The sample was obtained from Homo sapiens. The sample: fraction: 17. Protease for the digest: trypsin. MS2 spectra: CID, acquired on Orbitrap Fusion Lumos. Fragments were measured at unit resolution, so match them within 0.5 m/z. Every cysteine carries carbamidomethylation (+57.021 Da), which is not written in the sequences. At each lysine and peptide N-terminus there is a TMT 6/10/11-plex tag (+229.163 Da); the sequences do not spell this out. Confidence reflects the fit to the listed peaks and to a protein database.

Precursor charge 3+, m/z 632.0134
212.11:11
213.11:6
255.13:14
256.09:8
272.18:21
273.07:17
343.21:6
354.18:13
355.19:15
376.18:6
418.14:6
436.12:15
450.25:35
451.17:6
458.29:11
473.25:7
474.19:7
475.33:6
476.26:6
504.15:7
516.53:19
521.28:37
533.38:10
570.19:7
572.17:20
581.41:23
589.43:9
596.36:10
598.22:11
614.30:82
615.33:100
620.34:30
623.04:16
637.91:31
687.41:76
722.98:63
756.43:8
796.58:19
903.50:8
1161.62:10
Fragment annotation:
687.41  b10²⁺
722.98  b11²⁺
521.28  y4
450.25  y3
637.91  b9²⁺
620.34  y5
581.41  b8²⁺
796.58  b12²⁺
596.36  y10-H2O²⁺
1161.62  b8
903.50  b6
756.43  b5
504.15  y4-NH3
451.17  y3+i
343.21  b1
Possible identities:
1. LLNN[Deamidated]AFEELVAFQR (prob. 65%)
2. LLN[Deamidated]NAFEELVAFQR (prob. 25%)
The fragments leave the site open.
Protein's organism: Homo sapiens